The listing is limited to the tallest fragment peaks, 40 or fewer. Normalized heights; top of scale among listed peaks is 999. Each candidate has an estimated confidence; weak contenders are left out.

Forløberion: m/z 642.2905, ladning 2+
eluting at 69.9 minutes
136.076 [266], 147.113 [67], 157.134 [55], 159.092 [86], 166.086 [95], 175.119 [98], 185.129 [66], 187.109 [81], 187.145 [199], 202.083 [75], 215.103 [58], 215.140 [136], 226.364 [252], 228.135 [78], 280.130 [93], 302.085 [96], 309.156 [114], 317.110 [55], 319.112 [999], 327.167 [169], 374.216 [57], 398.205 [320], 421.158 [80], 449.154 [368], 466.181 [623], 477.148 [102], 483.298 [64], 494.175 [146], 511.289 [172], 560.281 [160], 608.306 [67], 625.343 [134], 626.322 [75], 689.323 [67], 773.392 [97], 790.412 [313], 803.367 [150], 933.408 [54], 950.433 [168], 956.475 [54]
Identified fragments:
y_1 +R: 175.119
y_3 +AQ: 374.216
y_5 +GE: 560.281
y_6 +E: 689.323
y_7 +N: 803.367
y_8 +F: 950.433
y_8-NH3: 933.408
Match: SM(ox)VFNEGEAQR - 85%
PTMs: oxidation on M2; Formula: C52H82N16O20S; Theoretical neutral mass: 1282.5612 Da; Mass error: +4.1 ppm; Matched intensity: 12%; Protein match: Ribosome-binding protein 1 (RRBP1, Q9P2E9); Protein positions: 659-669; Precursor neutral mass: 1282.566 Da; Specificity: one end was not made by the enzyme

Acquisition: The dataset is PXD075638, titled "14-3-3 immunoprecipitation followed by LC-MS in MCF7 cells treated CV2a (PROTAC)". Source organism: Homo sapiens. Digestion enzyme: trypsin. Precursors were fragmented using HCD; instrument: Orbitrap Exploris 480.